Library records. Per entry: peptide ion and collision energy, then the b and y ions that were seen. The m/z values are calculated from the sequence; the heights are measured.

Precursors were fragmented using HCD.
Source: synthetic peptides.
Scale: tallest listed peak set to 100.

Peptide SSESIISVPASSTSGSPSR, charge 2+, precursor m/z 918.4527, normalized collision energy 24
```text
175.071;1 b2,
175.119;1 y1,
304.114;2 b3,
359.204;3 y3,
391.146;4 b4,
446.236;1 y4,
503.257;1 y5,
504.230;10 b5,
517.249;1 y11 2+,
566.783;1 y12 2+,
590.289;1 y6,
617.314;7 b6,
666.841;1 y14 2+,
691.337;1 y7,
704.346;4 b7,
723.383;1 y15 2+,
778.369;2 y8,
803.415;3 b8,
865.401;2 y9,
936.438;1 y10,
1033.491;100 y11,
1132.559;9 y12,
1219.591;24 y13,
1332.675;15 y14,
1445.759;1 y15
```

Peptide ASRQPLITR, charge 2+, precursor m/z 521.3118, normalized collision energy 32
```text
159.076;10 b2,
175.119;77 y1,
270.648;8 b5 2+,
276.167;16 y2,
300.197;2 y5 2+,
315.178;41 b3,
327.190;7 b6 2+,
389.251;11 y3,
442.277;9 y7 2+,
443.236;20 b4,
485.793;5 y8 2+,
502.335;6 y4,
599.388;100 y5,
653.373;39 b6,
727.446;44 y6,
766.457;37 b7,
867.505;26 b8
```

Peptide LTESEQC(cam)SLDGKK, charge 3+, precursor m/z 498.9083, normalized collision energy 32
```text
147.113;31 y1,
215.139;47 b2,
275.208;4 y2,
332.229;53 y3,
404.205;10 y7 2+,
431.214;6 b4,
447.256;44 y4,
468.234;19 y8 2+,
532.756;15 y9 2+,
560.340;28 y5,
576.272;80 y10 2+,
640.793;54 y11 2+,
647.372;68 y6,
691.317;100 y12 2+,
807.403;68 y7,
935.461;27 y8,
1064.504;20 y9,
1151.536;35 y10
```

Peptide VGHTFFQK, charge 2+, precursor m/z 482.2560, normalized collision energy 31
```text
147.113;43 y1,
157.097;7 b2,
275.171;13 y2,
294.156;36 b3,
345.174;1 b6 2+,
395.204;76 b4,
404.211;100 y6 2+,
409.203;1 b7 2+,
422.240;19 y3,
432.722;83 y7 2+,
542.272;15 b5,
569.308;28 y4,
670.356;69 y5,
689.341;22 b6,
807.415;14 y6,
817.399;11 b7,
864.436;21 y7
```

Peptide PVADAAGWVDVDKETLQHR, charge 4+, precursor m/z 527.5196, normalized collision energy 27
```text
175.119;3 y1,
197.128;6 b2,
268.166;4 b3,
312.178;4 y2,
327.688;1 y5 2+,
375.872;1 y9 3+,
383.193;9 b4,
414.214;3 y10 3+,
440.236;7 y3,
447.237;16 y11 3+,
454.230;12 b5,
456.257;5 y7 2+,
509.263;16 y12 3+,
513.770;10 y8 2+,
525.267;8 b6,
553.320;3 y4,
563.304;17 y9 2+,
575.629;2 y15 3+,
582.288;23 b7,
613.971;1 y16 3+,
620.818;100 y10 2+,
637.650;2 y17 3+,
654.368;4 y5,
670.352;65 y11 2+,
727.352;1 b14 2+,
763.392;8 y12 2+,
768.367;11 b8,
777.875;1 b15 2+,
783.411;4 y6,
791.902;16 y13 2+,
827.421;4 y14 2+,
862.939;3 y15 2+,
920.453;1 y16 2+,
1026.533;1 y8
```

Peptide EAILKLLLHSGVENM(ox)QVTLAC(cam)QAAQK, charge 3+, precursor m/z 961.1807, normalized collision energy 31
```text
147.113;20 y1,
201.087;51 b2,
275.171;12 y2,
314.171;62 b3,
346.208;24 y3,
417.246;26 y4,
427.255;14 b4,
545.304;11 y5,
555.350;6 b5,
588.361;6 b11 2+,
668.434;21 b6,
705.335;44 y6,
759.438;11 b14 2+,
776.372;59 y7,
781.518;15 b7,
832.956;17 b15 2+,
889.456;31 y8,
894.602;8 b8,
896.985;17 b16 2+,
946.519;12 b17 2+,
990.504;100 y9,
994.470;6 y18 2+,
1031.661;11 b9,
1051.012;6 y19 2+,
1053.585;9 b19 2+,
1089.572;29 y10,
1107.554;6 y20 2+,
1118.693;5 b10,
1217.631;15 y11,
1274.783;8 b12,
1403.826;6 b13,
1478.709;7 y13,
1517.869;6 b14,
1993.079;6 b18
```

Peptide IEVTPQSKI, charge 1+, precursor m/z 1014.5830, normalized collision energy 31
```text
243.134;13 b2,
260.197;4 y2,
342.202;7 b3,
347.229;16 y3,
443.250;9 b4,
475.287;5 y4,
572.340;100 y5,
668.361;4 b6,
673.388;16 y6,
755.393;3 b7,
772.456;6 y7,
883.488;4 b8,
901.499;4 y8
```

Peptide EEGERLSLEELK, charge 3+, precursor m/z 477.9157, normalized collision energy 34
```text
147.113;46 y1,
259.092;17 b2,
260.197;56 y2,
316.187;3 y5 2+,
389.239;13 y3,
457.733;1 b8 2+,
494.295;15 y8 2+,
518.282;38 y4,
558.817;5 y9 2+,
587.327;100 y10 2+,
631.366;29 y5,
651.849;10 y11 2+,
718.398;22 y6,
831.482;4 y7,
914.458;49 b8,
1043.500;8 b9
```

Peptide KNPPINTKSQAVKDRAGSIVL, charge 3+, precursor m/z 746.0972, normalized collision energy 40
```text
132.102;61 y1,
231.170;40 y2,
243.145;55 b2,
340.198;17 b3,
715.446;100 y7,
830.473;46 y8,
949.047;26 y18 2+,
958.568;69 y9,
997.573;59 y19 2+,
1057.636;49 y10,
1128.674;47 y11,
1256.732;22 y12,
1343.764;54 y13
```

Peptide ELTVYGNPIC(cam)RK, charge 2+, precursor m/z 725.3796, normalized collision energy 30
```text
147.113;3 y1,
243.134;21 b2,
303.214;5 y2,
344.182;29 b3,
394.216;1 y6 2+,
422.727;4 y7 2+,
443.250;7 b4,
463.245;8 y3,
504.258;23 y8 2+,
553.792;15 y9 2+,
576.329;2 y4,
604.316;40 y10 2+,
606.313;2 b5,
660.858;9 y11 2+,
663.335;1 b6,
673.381;44 y5,
777.378;1 b7,
787.424;16 y6,
844.446;73 y7,
1007.509;100 y8,
1106.578;24 y9,
1207.625;20 y10,
1303.646;2 b11
```

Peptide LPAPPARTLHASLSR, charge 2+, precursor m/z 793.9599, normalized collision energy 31
```text
175.119;62 y1,
211.144;31 b2,
262.151;8 y2,
282.181;25 b3,
375.235;5 y3,
379.234;7 b4,
462.267;6 y4,
533.304;7 y5,
563.330;11 b11 2+,
606.846;20 b12 2+,
653.373;100 y12 2+,
663.388;11 b13 2+,
670.363;9 y6,
688.891;15 y13 2+,
706.904;13 b14 2+,
737.418;25 y14 2+,
783.447;10 y7,
884.495;14 y8,
917.557;6 b9,
1054.616;8 b10,
1412.801;18 b14
```

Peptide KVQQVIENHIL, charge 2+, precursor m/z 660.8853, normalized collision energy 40
```text
132.102;7 y1,
228.171;31 b2,
245.186;27 y2,
292.182;7 b5 2+,
356.229;25 b3,
382.245;47 y3,
470.267;13 b8 2+,
484.288;22 b4,
496.288;17 y4,
538.796;29 b9 2+,
583.356;59 b5,
625.330;19 y5,
696.440;40 b6,
738.414;16 y6,
825.483;49 b7,
837.483;9 y7,
939.526;100 b8,
1076.585;19 b9
```

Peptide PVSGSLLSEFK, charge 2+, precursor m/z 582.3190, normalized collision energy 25
```text
147.113;4 y1,
197.128;72 b2,
284.160;11 b3,
294.181;14 y2,
341.182;3 b4,
423.224;2 y3,
428.214;2 b5,
484.258;1 y9 2+,
510.256;8 y4,
533.793;2 y10 2+,
541.298;3 b6,
623.340;6 y5,
654.382;3 b7,
736.424;4 y6,
741.414;1 b8,
823.456;4 y7,
870.457;4 b9,
880.477;11 y8,
967.509;100 y9,
1017.525;1 b10,
1066.578;13 y10
```

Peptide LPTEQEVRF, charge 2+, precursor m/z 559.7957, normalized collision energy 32
```text
166.086;3 y1,
211.144;9 b2,
312.192;2 b3,
322.187;6 y2,
339.682;1 y5 2+,
421.256;11 y3,
441.234;2 b4,
454.727;2 y7 2+,
477.256;2 b8 2+,
503.254;100 y8 2+,
550.298;10 y4,
569.293;1 b5,
678.357;25 y5,
698.336;1 b6,
807.400;35 y6,
908.447;71 y7,
1005.500;23 y8
```